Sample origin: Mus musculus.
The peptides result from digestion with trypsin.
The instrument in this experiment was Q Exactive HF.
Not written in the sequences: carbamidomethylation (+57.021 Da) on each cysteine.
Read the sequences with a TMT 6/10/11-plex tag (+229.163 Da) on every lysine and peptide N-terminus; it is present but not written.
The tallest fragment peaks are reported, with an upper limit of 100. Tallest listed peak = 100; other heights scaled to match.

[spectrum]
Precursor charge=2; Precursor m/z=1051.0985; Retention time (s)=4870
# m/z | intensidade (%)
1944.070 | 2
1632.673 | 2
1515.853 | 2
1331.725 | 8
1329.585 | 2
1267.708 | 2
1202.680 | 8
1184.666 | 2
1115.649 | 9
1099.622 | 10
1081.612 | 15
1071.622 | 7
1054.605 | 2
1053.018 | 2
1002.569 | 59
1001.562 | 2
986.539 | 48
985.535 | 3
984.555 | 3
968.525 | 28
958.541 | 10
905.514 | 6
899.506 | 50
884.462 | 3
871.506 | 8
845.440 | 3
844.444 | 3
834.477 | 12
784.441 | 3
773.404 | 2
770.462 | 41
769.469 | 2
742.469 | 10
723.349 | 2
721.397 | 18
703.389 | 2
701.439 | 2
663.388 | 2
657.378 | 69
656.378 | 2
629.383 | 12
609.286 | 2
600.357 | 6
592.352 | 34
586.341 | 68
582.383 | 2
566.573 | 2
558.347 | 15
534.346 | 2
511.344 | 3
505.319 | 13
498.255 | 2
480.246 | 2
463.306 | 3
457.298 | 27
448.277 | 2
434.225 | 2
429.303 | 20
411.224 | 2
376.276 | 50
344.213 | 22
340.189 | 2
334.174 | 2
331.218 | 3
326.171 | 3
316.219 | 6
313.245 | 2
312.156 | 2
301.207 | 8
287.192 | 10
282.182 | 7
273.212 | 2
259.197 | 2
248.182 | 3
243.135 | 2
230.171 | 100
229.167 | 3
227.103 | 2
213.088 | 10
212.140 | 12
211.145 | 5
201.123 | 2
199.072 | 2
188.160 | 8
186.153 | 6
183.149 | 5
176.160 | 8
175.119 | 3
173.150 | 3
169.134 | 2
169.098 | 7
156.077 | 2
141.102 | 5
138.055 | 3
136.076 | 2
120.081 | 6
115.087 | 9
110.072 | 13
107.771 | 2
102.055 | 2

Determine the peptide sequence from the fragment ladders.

Precursor m/z = 1051.0985, charge = 2+, neutral mass = 2100.182 Da.

y series from the C-terminal end, starting value H2O + H+ (19.018):
y1 376.276: +357.258 = K(+229.16)
y2 505.319: +129.043 = E
y3 592.352: +87.033 = S
y4 721.397: +129.045 = E
y5 834.477: +113.080 = L/I
y6 905.514: +71.037 = A
y7 1002.569: +97.055 = P
y8 1115.649: +113.080 = L/I
y9 1202.680: +87.031 = S
y10 1331.725: +129.045 = E
y12 1515.853: +184.128 = possibly A + L/I (order not shown)
Beyond the last y ion, up to the whole peptide (MH+): 585.34 = a gap that this step does not resolve

The b ions, taken from the N-terminus, build up from a proton (1.007):
b1 287.192: +286.185 = G with the terminal +229.16
b2 344.213: +57.021 = G
b3 457.298: +113.085 = L/I
b4 586.341: +129.043 = E
b5 657.378: +71.037 = A
b6 770.462: +113.084 = L/I
b7 899.506: +129.044 = E
b8 986.539: +87.033 = S
b9 1099.622: +113.083 = L/I
b11 1267.708: +168.086 = possibly A + P (order not shown)

GGLEAIESLPALESEK, calculated mass 2100.172 Da, is the peptide that was matched. Note that the steps do not separate L from I.

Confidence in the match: 99%
Ions assigned:
230.171 whole tag
657.378 b5
586.341 b4
1002.569 y7
899.506 b7
376.276 y1
986.539 b8
770.462 b6
592.352 y3
968.525 b8-H2O
457.298 b3
344.213 b2
429.303 a3
721.397 y4
558.347 a4
1081.612 b9-H2O
505.319 y2
834.477 y5
629.383 a5
1099.622 b9
287.192 b1
742.469 a6
958.541 a8
1115.649 y8
1331.725 y10
871.506 a7
1202.680 y9
169.098 internal PA
282.182 internal LPA
1071.622 a9
905.514 y6
316.219 a2
183.149 internal LP-CO
211.145 internal LP
141.102 internal PA-CO
984.555 y7-H2O
985.535 y7-NH3
102.055 imm E
1184.666 y9-H2O
201.123 internal SL
411.224 internal PALE
1267.708 b11
259.197 a1
1515.853 y12
703.389 y4-H2O
498.255 internal PALES
243.135 internal LE